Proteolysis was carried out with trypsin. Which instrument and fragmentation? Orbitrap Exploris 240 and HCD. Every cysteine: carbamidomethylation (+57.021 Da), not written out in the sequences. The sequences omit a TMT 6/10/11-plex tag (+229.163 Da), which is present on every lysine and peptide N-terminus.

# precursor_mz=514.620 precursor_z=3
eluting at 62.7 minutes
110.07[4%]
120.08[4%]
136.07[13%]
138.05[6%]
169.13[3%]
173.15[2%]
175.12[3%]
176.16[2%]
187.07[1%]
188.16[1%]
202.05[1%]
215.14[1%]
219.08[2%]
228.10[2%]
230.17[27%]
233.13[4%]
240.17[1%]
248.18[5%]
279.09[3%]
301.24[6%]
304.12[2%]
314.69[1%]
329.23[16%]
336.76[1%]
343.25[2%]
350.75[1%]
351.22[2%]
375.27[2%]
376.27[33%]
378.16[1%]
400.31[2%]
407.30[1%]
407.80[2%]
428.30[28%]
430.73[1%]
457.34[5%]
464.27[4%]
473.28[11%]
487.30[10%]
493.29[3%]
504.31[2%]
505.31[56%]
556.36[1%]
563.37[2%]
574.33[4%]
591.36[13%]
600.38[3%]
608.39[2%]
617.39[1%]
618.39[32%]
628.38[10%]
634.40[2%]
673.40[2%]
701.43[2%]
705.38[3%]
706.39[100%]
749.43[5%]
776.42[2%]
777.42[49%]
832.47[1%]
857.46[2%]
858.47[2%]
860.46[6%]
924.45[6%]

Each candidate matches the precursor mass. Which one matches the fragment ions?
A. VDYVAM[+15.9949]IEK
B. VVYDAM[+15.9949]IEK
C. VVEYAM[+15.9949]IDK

Candidate B: VVYDAM[+15.9949]IEK.

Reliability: near certain, 99%
Peak annotations: {"376.27": "y(1)", "505.31": "y(2)", "618.39": "y(3)", "329.23": "b(1)", "428.30": "b(2)", "591.36": "b(3)", "706.39": "b(4)", "777.42": "b(5)", "924.45": "b(6)", "487.30": "y(2)-H2O", "600.38": "y(3)-H2O", "701.43": "y(4)-CH4SO", "860.46": "b(6)-CH4SO", "301.24": "a(1)", "400.31": "a(2)", "563.37": "a(3)", "749.43": "a(5)", "493.29": "prec-CH4SO 3+", "187.07": "int(DA)", "219.08": "int(AM[+15.9949])", "279.09": "int(YD)", "378.16": "int(VYD)", "136.07": "imm. Y", "230.17": "tag ion"}